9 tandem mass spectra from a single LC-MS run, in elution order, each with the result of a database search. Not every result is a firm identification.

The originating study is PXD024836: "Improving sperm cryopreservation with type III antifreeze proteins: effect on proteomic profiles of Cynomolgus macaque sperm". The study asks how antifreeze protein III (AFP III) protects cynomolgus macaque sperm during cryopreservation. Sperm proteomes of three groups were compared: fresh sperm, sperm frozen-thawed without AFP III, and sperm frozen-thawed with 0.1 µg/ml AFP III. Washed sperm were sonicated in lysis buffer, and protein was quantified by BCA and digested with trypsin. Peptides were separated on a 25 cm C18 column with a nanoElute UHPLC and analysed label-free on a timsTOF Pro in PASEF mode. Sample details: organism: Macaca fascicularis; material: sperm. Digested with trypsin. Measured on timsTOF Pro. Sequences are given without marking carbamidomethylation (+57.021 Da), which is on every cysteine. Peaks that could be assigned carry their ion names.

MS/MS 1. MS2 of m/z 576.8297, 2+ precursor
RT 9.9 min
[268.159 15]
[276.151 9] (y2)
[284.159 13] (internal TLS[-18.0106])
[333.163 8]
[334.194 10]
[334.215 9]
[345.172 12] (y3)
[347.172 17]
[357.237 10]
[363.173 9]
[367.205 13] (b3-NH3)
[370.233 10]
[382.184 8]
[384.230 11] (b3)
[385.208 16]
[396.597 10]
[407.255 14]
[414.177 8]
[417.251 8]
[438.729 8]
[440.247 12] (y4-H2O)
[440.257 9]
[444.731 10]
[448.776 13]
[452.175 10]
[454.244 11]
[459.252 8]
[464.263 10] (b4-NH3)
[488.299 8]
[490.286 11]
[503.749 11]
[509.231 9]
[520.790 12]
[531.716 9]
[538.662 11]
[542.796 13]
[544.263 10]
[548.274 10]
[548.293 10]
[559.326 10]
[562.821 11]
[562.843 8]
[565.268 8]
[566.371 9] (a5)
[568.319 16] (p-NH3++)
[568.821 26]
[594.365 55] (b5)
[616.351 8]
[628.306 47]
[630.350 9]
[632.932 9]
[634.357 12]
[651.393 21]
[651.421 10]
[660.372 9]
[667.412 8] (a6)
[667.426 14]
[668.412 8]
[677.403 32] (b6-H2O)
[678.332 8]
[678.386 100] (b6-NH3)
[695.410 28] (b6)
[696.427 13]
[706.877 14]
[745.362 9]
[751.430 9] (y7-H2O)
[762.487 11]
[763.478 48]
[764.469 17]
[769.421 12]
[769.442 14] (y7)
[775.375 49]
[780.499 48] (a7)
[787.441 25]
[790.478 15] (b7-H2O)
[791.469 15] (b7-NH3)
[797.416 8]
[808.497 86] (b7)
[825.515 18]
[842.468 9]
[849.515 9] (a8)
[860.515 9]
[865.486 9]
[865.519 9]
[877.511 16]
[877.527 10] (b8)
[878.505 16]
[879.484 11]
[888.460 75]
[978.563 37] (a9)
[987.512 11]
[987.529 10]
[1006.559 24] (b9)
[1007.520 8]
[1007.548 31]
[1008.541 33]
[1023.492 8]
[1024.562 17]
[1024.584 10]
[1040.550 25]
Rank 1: LNRPLTLS[-18.0106]EK, 0.85
Precursor neutral mass: 1151.645 Da

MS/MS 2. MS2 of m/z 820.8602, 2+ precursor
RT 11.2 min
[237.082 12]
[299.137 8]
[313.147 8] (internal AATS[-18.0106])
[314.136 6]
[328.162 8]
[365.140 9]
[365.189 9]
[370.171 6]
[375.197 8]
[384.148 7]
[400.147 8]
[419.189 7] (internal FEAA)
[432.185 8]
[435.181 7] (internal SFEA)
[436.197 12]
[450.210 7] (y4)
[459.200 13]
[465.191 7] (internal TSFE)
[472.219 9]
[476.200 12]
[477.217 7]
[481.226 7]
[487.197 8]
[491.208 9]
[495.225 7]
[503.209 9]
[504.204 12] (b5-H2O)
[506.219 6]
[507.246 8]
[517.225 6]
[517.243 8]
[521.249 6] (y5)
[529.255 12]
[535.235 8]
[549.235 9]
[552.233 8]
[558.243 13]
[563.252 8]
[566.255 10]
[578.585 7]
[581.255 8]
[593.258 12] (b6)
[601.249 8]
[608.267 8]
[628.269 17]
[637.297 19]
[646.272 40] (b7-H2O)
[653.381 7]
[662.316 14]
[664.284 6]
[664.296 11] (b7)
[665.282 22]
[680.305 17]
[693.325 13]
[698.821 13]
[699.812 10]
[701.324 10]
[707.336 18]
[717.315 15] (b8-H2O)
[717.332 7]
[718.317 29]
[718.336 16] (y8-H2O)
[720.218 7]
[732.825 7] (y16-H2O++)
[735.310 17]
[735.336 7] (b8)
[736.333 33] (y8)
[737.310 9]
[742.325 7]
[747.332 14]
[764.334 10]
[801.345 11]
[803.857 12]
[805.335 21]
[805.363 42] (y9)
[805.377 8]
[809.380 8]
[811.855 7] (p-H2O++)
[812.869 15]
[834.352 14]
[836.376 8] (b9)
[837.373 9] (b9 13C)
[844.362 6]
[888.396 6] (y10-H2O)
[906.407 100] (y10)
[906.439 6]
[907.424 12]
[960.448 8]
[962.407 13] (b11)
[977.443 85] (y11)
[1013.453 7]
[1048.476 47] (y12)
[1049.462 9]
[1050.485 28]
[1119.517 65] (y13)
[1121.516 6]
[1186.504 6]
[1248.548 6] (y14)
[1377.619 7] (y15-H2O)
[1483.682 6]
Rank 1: GTSFEAAATS[-18.0106]GGTASSEK, 0.45; or GTSFEAAATSGGT[-18.0106]ASSEK, 0.40
Precursor neutral mass: 1639.706 Da

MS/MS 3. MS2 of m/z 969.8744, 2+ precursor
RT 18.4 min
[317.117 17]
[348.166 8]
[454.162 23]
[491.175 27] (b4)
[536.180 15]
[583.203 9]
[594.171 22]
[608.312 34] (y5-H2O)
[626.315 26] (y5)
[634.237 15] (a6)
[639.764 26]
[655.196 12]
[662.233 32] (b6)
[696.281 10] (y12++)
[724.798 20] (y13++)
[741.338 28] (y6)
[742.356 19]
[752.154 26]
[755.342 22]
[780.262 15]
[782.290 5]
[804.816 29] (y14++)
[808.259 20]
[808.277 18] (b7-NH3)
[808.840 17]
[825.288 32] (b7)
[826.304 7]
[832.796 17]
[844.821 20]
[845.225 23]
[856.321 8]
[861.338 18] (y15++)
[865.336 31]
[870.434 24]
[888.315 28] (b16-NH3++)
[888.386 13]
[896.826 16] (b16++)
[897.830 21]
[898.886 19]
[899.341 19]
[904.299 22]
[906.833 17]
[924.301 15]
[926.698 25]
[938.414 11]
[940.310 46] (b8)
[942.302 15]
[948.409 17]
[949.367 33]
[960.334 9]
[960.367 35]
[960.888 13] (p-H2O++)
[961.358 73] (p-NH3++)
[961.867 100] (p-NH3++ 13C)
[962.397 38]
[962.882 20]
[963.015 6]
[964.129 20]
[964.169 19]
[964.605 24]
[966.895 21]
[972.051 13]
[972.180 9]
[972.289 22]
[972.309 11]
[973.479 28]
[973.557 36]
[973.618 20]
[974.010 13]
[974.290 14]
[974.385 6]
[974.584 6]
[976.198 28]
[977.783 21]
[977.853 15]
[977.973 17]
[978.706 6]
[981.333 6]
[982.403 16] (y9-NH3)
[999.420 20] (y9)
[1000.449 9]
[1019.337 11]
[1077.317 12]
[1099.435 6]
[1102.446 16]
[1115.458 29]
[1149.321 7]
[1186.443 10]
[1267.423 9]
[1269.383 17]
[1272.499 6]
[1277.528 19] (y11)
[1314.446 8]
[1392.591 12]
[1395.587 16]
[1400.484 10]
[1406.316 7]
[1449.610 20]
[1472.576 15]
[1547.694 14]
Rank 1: CGLCGNYDGNSDNDHLK, 0.70
Precursor neutral mass: 1937.734 Da

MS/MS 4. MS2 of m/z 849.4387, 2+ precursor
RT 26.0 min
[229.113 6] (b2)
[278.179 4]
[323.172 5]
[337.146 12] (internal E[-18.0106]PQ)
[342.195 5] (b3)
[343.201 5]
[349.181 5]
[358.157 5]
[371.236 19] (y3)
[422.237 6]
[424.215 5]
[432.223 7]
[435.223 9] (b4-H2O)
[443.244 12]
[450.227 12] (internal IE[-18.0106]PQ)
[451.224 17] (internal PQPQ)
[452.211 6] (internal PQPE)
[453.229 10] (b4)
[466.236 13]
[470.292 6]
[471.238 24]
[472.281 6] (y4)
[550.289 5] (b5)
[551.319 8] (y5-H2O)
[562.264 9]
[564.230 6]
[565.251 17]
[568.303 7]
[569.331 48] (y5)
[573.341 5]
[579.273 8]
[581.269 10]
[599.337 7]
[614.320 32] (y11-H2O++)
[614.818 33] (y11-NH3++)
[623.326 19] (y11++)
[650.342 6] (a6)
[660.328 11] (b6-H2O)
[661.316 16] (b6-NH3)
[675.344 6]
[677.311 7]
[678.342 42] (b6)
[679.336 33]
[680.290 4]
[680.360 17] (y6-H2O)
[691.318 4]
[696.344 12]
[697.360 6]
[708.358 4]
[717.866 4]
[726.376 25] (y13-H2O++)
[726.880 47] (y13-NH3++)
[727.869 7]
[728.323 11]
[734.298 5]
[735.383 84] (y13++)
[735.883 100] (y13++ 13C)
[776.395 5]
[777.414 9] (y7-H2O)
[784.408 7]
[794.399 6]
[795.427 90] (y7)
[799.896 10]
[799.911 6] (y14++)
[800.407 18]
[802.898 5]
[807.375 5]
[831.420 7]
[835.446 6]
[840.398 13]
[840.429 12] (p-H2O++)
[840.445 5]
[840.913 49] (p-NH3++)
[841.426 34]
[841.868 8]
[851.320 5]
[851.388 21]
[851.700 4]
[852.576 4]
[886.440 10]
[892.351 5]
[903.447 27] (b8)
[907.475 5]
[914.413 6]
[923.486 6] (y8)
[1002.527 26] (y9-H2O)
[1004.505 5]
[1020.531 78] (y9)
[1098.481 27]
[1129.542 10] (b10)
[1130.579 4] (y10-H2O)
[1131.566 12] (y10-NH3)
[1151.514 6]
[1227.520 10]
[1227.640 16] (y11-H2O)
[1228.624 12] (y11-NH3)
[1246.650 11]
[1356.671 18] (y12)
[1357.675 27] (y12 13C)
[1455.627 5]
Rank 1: VEIE[-18.0106]PQPQPEPTPVR, 0.75
Precursor neutral mass: 1696.863 Da

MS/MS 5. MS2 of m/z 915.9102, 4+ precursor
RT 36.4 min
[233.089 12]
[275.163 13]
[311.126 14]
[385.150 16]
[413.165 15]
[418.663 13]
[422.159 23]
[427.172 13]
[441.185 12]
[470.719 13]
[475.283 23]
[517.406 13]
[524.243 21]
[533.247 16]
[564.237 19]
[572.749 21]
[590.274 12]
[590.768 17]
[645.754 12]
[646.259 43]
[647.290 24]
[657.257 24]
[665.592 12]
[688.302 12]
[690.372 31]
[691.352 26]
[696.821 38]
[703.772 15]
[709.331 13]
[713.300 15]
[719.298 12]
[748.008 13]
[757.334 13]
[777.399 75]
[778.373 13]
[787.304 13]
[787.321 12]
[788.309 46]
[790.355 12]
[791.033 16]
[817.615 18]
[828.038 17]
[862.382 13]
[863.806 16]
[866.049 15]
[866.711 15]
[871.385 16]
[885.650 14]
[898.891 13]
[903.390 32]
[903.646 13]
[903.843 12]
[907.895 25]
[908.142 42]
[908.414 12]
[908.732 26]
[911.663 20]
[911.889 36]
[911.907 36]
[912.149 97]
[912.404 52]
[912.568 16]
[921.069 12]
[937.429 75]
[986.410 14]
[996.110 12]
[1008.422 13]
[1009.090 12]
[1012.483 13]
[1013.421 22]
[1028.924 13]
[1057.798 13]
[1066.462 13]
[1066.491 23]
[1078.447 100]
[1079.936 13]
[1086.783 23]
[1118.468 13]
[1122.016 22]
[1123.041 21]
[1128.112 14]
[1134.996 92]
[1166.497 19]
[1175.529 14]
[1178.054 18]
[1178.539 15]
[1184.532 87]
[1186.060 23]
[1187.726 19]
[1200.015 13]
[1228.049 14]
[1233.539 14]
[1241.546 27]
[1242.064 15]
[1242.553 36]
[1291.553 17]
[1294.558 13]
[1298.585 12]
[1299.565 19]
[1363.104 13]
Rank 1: no reliable match
Precursor neutral mass: 3659.612 Da

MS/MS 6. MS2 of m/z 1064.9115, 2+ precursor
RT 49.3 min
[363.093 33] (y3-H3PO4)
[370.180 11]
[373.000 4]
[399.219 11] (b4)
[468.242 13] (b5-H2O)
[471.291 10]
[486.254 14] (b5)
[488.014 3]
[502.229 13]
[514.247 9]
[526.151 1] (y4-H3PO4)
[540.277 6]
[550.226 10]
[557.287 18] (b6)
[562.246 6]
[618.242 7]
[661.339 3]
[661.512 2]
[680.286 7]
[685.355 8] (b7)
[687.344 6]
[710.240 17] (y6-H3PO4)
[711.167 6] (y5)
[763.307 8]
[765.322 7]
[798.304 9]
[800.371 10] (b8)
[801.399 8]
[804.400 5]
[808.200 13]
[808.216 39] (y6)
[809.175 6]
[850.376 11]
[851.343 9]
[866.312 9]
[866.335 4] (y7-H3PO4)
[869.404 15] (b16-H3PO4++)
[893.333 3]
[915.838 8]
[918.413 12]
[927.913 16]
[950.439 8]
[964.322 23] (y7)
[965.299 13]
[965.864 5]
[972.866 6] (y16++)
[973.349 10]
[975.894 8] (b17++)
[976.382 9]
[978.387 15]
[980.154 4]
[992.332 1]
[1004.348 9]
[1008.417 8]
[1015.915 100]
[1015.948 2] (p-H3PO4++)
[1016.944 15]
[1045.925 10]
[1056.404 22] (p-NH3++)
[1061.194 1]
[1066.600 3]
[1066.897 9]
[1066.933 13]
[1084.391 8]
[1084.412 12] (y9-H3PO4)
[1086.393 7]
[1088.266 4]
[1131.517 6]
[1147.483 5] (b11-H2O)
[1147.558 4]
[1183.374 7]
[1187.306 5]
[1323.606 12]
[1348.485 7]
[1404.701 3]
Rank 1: LADVSAQDFSMRPSYS[+79.9663]DC, 0.65; or LADVSAQDFSMRPS[+79.9663]YSDC, 0.05
Precursor neutral mass: 2127.808 Da

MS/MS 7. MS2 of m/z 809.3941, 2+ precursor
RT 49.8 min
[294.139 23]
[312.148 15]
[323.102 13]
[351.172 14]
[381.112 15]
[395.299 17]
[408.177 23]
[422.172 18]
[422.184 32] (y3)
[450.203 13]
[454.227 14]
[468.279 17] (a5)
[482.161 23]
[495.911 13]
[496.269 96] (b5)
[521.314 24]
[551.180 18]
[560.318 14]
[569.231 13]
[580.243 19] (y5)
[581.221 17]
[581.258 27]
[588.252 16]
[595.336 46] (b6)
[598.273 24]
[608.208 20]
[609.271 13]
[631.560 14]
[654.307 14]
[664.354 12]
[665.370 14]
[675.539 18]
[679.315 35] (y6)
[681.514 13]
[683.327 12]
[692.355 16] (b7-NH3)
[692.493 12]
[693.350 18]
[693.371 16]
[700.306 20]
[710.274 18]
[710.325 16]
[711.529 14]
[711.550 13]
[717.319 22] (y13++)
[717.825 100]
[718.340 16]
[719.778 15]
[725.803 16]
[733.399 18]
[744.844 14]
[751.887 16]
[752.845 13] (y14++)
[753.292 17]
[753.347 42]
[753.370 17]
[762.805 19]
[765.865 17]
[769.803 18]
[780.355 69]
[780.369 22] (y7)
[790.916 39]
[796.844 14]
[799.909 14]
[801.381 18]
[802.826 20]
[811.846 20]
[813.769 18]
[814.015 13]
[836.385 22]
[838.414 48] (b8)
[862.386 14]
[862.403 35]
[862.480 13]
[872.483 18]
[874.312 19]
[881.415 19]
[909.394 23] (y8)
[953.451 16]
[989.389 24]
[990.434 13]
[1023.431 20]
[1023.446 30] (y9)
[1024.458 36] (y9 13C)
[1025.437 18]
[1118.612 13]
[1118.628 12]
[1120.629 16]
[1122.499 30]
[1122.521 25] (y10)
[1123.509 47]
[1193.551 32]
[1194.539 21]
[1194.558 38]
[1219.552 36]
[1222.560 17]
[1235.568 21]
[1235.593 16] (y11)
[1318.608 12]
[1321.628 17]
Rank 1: IAS[-18.0106]ELVNETVSACSR, 0.50; or IASE[-18.0106]LVNETVSACSR, 0.40
Precursor neutral mass: 1616.774 Da

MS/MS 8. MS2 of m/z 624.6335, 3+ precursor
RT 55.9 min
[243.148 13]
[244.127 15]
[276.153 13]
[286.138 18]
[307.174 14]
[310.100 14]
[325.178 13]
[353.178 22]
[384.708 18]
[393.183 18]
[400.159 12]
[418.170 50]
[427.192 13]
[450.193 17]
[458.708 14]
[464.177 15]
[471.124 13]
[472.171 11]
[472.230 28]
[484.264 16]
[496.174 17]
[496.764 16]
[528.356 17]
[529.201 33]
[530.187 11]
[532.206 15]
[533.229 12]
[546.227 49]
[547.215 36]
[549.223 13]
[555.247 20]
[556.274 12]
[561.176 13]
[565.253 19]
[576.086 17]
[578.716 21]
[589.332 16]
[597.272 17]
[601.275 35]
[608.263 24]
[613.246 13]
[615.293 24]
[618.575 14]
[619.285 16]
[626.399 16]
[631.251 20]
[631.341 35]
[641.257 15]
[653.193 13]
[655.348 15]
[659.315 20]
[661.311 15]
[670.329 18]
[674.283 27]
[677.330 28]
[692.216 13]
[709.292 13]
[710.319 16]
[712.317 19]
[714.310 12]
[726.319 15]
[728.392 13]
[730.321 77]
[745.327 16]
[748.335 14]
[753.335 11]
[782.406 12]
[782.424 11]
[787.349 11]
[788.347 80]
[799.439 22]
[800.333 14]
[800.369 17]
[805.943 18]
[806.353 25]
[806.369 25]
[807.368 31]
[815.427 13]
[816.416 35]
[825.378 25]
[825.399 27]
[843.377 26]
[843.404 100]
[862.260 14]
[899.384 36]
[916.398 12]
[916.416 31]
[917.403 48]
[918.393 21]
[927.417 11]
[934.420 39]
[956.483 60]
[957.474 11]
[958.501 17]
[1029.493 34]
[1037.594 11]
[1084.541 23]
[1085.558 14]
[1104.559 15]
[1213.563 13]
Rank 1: not identified
Precursor neutral mass: 1870.879 Da

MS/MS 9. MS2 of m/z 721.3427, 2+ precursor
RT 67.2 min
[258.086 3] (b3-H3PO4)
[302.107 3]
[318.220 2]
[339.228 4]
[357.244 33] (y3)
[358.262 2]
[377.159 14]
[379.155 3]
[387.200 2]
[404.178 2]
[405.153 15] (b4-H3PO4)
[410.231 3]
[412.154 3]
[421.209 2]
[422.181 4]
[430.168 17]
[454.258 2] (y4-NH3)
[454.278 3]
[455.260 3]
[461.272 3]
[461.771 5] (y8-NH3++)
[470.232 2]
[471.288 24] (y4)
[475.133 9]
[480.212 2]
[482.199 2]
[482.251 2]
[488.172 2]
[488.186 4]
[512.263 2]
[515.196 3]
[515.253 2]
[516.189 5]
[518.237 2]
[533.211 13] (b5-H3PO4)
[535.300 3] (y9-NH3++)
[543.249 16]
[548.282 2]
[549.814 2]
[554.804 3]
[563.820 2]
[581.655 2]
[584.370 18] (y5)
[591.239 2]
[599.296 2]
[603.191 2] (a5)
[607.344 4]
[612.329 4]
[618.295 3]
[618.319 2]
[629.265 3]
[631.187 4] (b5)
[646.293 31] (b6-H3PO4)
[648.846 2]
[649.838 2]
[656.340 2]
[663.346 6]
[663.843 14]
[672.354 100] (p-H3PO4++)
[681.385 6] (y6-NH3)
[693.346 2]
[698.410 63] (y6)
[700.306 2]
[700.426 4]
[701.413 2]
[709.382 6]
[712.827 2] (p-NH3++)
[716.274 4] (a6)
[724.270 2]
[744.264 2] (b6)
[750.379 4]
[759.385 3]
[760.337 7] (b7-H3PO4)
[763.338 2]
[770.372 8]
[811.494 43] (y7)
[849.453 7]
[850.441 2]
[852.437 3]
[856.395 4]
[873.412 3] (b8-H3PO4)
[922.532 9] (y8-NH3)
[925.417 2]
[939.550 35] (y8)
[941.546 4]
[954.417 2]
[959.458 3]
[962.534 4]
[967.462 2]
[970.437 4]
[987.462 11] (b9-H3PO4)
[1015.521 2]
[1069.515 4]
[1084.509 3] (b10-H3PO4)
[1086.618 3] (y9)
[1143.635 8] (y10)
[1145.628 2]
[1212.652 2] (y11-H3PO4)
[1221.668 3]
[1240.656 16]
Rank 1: MS[+79.9663]GFQINLNPLK, 0.95
Precursor neutral mass: 1440.671 Da